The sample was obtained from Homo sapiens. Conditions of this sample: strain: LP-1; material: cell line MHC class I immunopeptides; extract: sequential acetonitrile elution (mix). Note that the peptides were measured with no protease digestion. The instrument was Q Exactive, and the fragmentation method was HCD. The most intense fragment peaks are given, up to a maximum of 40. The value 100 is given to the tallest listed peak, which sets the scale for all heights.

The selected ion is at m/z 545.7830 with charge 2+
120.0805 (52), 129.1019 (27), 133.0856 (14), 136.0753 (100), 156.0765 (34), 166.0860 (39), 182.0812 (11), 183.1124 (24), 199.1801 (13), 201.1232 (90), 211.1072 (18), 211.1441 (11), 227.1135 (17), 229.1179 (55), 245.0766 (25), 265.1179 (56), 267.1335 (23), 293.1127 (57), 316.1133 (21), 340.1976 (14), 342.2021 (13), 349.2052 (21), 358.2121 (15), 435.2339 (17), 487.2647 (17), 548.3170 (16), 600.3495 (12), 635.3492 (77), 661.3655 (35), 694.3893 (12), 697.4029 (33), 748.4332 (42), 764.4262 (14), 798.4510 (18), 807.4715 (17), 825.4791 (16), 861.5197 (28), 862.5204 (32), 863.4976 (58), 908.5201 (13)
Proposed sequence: YETPLFLAH
Probability correct: 0.99
Modified residues: none
Elemental formula: C53H75N11O14
Theoretical neutral mass: 1089.5495 Da
Mass error: +1.8 ppm
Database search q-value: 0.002
Protein match: Nucleoprotein TPR (TPR, P12270)
Location: 2194-2202
Residues the ladder does not order: Y1-E2
Peak labels: 156.0765 (y1) | 227.1135 (y2) | 340.1976 (y3) | 487.2647 (y4) | 600.3495 (y5) | 697.4029 (y6) | 349.2052 (y6^2) | 798.4510 (y7) | 293.1127 (b2) | 265.1179 (a2) | 358.2121 (int PLF) | 120.0805 (Imm-F) | 136.0753 (Imm-Y)